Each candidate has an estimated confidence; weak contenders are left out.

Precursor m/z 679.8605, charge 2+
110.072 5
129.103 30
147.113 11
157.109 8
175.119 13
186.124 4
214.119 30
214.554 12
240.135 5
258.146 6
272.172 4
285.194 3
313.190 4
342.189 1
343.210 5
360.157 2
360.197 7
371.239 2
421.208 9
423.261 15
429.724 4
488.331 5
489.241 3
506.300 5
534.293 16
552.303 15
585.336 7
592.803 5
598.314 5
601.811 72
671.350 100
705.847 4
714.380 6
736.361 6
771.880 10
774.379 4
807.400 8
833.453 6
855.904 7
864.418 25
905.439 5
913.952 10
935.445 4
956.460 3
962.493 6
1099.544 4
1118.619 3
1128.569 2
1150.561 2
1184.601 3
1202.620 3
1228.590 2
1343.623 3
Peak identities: p-NH3 2+ 671.350, y1 175.119, y1-H2O 157.109, b5 585.336, y3 360.197, b6 714.380, b10 2+ 592.803, b3 343.210, y6 774.379, b10 1184.601, y4 489.241, y3-H2O 342.189
Assignment: VSRIEEREQGR
Confidence: 99%
Alternatives: none
PTMs: none
Formula: C54H95N21O20
Bonds covered: 6 of 10
Protein: Protein Shroom3 (Shroom3, Q9QXN0)
Protein's organism: Mus musculus
Neutral mass: 1357.706 Da
Residues whose order the peaks leave open: V1-R3, I4-E5, Q9-G10

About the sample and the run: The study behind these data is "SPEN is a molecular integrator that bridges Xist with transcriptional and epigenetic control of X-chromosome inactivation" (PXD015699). Organism(s): Mus musculus. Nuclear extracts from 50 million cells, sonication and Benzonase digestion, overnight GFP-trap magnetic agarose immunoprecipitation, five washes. Conditions of this sample: material: nuclear extract; extract: GFP-trap immunoprecipitate. The proteins had been digested by trypsin. For these measurements the instrument was Q Exactive HF-X and fragmentation was done by HCD.